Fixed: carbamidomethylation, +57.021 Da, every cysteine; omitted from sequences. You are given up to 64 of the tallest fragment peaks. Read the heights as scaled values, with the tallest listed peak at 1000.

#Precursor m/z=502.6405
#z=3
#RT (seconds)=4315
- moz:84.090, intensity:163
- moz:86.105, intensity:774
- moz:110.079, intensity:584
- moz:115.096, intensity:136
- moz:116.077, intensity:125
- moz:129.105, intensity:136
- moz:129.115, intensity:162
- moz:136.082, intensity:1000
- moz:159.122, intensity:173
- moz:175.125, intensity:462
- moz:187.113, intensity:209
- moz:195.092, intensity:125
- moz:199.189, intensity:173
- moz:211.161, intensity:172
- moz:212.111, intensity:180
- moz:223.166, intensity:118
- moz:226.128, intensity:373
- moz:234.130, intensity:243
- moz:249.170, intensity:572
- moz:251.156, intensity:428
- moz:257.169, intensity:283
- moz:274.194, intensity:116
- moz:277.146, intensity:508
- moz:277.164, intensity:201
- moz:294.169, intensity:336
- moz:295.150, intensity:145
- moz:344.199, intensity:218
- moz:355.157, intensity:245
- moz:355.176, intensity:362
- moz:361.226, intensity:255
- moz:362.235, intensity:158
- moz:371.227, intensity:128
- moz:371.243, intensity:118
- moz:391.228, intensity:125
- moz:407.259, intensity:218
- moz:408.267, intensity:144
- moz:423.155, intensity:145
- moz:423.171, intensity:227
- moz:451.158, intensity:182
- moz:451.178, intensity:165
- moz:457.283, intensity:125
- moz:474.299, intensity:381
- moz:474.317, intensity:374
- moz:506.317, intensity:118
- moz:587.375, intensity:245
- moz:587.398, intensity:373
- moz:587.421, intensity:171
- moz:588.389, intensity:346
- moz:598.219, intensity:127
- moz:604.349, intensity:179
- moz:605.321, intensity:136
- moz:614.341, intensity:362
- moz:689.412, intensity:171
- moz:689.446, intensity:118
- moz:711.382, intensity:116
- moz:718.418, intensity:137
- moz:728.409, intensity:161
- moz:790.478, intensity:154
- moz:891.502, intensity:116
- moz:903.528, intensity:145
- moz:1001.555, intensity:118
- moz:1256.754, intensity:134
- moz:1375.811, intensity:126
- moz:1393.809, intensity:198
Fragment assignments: 274.194 -> y2; 361.226 -> y3; 474.299 -> y4; 587.398 -> y5; 903.528 -> y8; 251.156 -> b2; 407.259 -> b3; 506.317 -> b4; 344.199 -> y3-NH3; 457.283 -> y4-NH3; 1375.811 -> y12-NH3; 129.115 -> imm(R)
ID: IHRVPNTTLISVR, 0.90
Mods: none
Chemical formula: C66H116N22O18
Share of listed intensity explained: 18%
Backbone bonds with an ion: 8 of 12
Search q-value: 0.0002

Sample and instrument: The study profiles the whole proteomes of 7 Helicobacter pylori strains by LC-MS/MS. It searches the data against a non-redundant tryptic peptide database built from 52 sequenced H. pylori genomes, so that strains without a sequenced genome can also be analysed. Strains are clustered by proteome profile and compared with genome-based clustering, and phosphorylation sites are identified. Cleaved with trypsin.